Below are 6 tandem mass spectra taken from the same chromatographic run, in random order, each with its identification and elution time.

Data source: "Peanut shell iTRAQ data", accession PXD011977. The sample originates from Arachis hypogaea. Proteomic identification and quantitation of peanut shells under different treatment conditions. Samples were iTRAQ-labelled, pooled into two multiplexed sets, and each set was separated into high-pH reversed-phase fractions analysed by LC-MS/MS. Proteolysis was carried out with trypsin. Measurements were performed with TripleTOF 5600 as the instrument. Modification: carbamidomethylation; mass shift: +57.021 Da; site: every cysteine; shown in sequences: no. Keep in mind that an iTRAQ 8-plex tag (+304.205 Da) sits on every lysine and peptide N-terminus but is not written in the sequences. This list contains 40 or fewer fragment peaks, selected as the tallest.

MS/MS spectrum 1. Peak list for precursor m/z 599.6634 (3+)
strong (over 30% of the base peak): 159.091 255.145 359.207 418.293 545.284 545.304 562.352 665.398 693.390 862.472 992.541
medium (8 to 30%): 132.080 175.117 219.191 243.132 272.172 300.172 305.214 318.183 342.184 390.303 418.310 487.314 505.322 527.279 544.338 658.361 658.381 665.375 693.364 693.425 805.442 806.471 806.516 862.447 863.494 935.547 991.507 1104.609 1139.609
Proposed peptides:
  LSGMLEGFIWSPR [secure, 99%]
Assigned peaks: y1 = 175.117, y2 = 272.172, y3 = 359.207, y4 = 545.284, y5 = 658.361, y6 = 805.442, y7 = 862.447, y8 = 991.507, b1 = 418.293, b2 = 505.322, b3 = 562.352, b4 = 693.390, b5 = 806.471, b7 = 992.541, b8 = 1139.609, y2-NH3 = 255.145, y3-NH3 = 342.184, y4-H2O = 527.279, b2-H2O = 487.314, b3-H2O = 544.338, a1 = 390.303, a4 = 665.398, int LE = 243.132, int IW = 300.172, int GFI = 318.183, imm. W = 159.091, whole tag = 305.214
Eluted at 58.0 min

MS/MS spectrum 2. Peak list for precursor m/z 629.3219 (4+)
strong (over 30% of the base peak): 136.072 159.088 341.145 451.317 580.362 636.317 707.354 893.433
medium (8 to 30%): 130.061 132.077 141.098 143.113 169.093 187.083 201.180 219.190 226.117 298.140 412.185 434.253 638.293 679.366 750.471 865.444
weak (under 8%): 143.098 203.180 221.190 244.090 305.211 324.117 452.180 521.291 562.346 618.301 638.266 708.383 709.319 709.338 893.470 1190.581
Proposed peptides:
  ESDAWPAEPQDAYGLEK [secure, 99%]
Assigned peaks: y1 = 451.317, y2 = 580.362, y4 = 750.471, b1 = 434.253, b2 = 521.291, b3 = 636.317, b4 = 707.354, b5 = 893.433, b8 = 1190.581, y2-H2O = 562.346, b3-H2O = 618.301, a5 = 865.444, int PAE = 298.140, int PQD = 341.145, int PQDA = 412.185
Eluted at 26.4 min

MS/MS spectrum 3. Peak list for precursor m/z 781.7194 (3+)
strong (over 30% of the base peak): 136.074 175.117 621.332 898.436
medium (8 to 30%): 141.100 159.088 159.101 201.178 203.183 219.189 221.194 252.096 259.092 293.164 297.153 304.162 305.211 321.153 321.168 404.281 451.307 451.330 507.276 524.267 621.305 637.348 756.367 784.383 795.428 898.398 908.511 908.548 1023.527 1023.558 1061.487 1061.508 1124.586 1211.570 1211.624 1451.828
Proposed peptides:
  SDGGYNYASTDLSALWYR [secure, 99%]
Assigned peaks: y1 = 175.117, y3 = 524.267, y4 = 637.348, y6 = 795.428, y7 = 908.511, y8 = 1023.527, y9 = 1124.586, y10 = 1211.624, b2 = 507.276, b4 = 621.305, b5 = 784.383, b6 = 898.436, b7 = 1061.487, y2-NH3 = 321.153, imm. Y = 136.074
Eluted at 42.6 min

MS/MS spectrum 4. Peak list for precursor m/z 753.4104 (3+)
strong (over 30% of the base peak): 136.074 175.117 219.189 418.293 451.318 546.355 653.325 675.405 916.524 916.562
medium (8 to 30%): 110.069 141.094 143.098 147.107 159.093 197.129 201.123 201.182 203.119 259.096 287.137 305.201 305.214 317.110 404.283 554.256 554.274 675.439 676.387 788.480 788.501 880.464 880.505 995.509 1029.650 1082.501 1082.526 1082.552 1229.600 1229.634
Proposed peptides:
  IQEIQLFSDNLVSYER [secure, 99%]
Assigned peaks: y1 = 175.117, y4 = 554.256, y5 = 653.325, y7 = 880.464, y9 = 1082.501, y10 = 1229.600, b1 = 418.293, b2 = 546.355, b3 = 675.405, b4 = 788.480, b5 = 916.524, y2-NH3 = 287.137, int SDN = 317.110, imm. Y = 136.074, whole tag = 305.214
Eluted at 54.8 min

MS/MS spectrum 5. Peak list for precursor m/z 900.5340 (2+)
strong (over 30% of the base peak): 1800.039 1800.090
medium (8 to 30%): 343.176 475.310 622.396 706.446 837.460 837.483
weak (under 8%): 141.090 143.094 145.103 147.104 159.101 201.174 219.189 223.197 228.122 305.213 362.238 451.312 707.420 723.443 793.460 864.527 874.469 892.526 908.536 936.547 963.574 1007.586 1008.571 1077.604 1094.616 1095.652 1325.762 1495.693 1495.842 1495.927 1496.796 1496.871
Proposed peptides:
  GIFTNVASPSAK [secure, 99%]
Assigned peaks: y1 = 451.312, y4 = 706.446, y5 = 793.460, y7 = 963.574, y8 = 1077.604, y10 = 1325.762, b1 = 362.238, b2 = 475.310, b3 = 622.396, b4 = 723.443, b5 = 837.483, b6 = 936.547, b7 = 1007.586, b8 = 1094.616, whole tag = 305.213
Eluted at 19.1 min

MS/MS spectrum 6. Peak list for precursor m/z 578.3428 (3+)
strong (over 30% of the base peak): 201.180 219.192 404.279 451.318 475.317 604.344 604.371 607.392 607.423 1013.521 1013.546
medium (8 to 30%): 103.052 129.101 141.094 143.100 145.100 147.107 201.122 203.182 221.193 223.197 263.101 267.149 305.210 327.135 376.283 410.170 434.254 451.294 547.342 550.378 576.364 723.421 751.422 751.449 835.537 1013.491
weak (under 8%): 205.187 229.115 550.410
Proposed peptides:
  VAEFFDLGVK [secure, 99%]
Assigned peaks: y1 = 451.318, y2 = 550.378, b1 = 404.279, b2 = 475.317, b3 = 604.371, b4 = 751.422, b6 = 1013.521, a1 = 376.283, a3 = 576.364, int DL-CO = 201.122, int DL = 229.115, int FD = 263.101, int FFD = 410.170, whole tag = 305.210
Eluted at 49.3 min